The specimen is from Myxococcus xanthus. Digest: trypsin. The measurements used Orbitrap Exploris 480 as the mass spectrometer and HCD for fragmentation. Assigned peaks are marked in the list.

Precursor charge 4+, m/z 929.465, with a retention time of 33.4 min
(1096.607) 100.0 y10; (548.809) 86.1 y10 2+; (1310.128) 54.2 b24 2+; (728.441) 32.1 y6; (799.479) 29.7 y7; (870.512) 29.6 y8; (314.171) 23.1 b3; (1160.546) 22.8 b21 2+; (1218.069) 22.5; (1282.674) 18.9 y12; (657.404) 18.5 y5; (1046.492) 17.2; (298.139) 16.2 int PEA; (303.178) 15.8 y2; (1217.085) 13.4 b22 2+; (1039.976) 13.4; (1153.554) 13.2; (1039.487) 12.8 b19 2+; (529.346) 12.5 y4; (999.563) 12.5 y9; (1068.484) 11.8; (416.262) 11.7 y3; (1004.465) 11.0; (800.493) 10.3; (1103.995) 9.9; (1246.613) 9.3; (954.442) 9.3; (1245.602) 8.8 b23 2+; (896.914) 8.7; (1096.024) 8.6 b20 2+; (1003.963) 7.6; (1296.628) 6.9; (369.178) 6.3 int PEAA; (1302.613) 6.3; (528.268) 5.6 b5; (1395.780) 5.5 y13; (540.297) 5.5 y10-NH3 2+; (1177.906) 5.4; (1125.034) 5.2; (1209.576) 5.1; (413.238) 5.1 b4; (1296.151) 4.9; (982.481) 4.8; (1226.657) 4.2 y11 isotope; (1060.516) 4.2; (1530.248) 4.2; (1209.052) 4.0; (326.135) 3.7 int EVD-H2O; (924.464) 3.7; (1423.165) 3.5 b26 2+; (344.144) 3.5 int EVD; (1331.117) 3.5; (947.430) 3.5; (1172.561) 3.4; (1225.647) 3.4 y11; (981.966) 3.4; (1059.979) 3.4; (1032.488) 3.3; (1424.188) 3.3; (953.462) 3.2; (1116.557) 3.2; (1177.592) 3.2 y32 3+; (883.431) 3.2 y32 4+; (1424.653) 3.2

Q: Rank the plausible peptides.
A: AIEVDPTEAEAHRDAALC[+57.0215]QLELGEPEAAAQLLQR - very strong, 99%